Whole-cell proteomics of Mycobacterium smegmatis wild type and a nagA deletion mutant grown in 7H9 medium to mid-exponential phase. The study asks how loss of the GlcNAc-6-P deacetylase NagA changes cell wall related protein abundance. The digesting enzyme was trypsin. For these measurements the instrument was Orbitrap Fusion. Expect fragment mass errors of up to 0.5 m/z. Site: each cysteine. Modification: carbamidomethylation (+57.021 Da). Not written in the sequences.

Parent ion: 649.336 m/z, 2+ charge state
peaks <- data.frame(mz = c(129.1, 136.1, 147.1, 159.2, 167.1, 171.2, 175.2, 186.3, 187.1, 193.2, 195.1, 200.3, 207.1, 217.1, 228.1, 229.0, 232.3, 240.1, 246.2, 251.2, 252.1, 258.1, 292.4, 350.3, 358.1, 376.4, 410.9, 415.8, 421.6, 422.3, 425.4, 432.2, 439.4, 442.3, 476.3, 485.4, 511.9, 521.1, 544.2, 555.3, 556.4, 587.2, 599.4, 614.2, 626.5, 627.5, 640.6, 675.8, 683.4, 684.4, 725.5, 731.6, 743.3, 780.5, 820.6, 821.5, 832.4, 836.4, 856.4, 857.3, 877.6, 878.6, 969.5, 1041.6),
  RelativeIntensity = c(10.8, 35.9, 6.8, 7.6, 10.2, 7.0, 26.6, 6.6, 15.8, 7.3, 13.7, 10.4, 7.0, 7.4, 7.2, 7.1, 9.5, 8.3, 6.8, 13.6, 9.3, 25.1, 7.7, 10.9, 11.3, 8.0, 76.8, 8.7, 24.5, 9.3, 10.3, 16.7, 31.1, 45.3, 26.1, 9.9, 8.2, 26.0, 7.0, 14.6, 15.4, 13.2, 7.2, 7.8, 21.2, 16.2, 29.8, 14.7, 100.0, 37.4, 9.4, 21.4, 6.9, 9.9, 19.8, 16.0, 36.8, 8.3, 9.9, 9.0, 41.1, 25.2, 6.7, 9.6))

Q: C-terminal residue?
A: Arginine [R].

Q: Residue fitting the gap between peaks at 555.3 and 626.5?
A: The gap equals 71.2 and corresponds to alanine (A), which has a residue mass of 71.0.

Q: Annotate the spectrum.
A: 175.2 [y(1)]; 246.2 [y(2)]; 442.3 [y(4)]; 555.3 [y(5)]; 626.5 [y(6)]; 683.4 [y(7)]; 820.6 [y(8)]; 410.9 [y(8)++]; 877.6 [y(9)]; 439.4 [y(9)++]; 521.1 [y(10)++]; 556.4 [y(11)++]; 187.1 [b(2)]; 258.1 [b(3)]; 743.3 [b(8)]; 856.4 [b(9)]; 228.1 [y(2)-H2O]; 240.1 [b(3)-H2O]; 159.2 [a(2)]; 640.6 [precursor-H2O++]; 136.1 [Imm-Y]; 684.4 [y(7) isotope]; 878.6 [y(9) isotope]

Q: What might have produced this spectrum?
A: ADAYGHGALPVAR, probability 99%

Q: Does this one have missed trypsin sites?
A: None were missed.

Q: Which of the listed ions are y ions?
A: y1, y2, y4, y5, y6, y7, y8, y9, y10 and y11.